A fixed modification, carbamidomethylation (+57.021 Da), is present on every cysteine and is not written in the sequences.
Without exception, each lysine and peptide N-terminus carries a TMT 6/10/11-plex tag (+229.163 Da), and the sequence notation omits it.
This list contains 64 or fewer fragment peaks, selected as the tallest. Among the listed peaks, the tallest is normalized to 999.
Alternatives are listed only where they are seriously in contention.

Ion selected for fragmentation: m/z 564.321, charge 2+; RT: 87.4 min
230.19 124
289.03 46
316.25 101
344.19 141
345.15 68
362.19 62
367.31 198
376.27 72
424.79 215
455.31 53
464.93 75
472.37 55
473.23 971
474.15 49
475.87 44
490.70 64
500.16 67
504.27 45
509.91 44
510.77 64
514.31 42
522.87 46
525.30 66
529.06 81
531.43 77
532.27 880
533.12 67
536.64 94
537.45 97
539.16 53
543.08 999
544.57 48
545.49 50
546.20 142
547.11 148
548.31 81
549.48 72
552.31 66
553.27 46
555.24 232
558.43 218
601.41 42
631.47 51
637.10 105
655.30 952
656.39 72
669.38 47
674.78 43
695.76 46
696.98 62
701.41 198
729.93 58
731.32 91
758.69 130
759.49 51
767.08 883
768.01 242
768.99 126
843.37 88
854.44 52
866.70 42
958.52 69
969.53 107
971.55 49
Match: AGDPVANVR, 0.90
Chemical formula: C45[13C]4H83N14[15N]O15
Calculated monoisotopic mass: 1126.6298 Da
Backbone bonds with an ion: 4 of 8
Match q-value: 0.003
Observed mass: 1126.627 Da
Specificity: one end was not made by the enzyme
Annotated peaks: 230.19 is y4^2 | 558.43 is y5 | 655.30 is y6 | 473.23 is b3 | 669.38 is b5 | 854.44 is b7 | 455.31 is b3-18 | 552.31 is b4-18 | 555.24 is parent-18^2 | 474.15 is b3 13C | 656.39 is y6 13C

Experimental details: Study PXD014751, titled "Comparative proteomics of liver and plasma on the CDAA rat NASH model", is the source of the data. Sample: Rattus norvegicus. The digest was prepared with trypsin. Spectra were acquired by CID fragmentation; the instrument was Orbitrap Fusion Lumos. Low-resolution MS/MS; allow 0.5 m/z on fragment masses.